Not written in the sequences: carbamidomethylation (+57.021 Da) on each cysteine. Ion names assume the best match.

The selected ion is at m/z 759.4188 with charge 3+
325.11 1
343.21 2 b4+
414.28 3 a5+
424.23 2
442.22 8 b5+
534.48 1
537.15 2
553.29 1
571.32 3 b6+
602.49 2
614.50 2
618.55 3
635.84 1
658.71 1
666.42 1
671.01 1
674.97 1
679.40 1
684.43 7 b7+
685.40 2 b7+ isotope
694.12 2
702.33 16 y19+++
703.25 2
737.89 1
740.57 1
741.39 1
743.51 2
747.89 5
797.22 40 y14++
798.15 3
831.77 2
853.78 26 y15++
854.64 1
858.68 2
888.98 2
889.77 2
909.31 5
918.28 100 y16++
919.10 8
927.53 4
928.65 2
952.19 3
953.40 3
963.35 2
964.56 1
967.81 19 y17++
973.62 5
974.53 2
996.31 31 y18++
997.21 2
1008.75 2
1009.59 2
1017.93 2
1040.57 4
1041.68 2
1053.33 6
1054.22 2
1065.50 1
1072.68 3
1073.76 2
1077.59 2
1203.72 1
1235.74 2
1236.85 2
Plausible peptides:
* GDLGVEIPAEEVPLVQKELIK (prob. 90%)
Share of listed intensity explained: 68%; Protein: Pyruvate kinase (pyk, P80885); Protein positions: 245-265; Protein's organism: Bacillus subtilis; Measured neutral mass: 2275.235 Da; Order not fixed by the main ion series: G1-D2, P8-K21

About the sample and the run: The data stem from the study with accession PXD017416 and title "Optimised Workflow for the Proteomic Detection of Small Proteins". The sample analysed here came from Bacillus subtilis subsp. subtilis str. 168. Conditions of this sample: strain: 168 trp+; material: cells (intracellular proteins); extract: Arg-C digest; method: LTQ Orbitrap Elite, CID. Fragmentation | CID. Fragment m/z values are accurate only to about 0.5.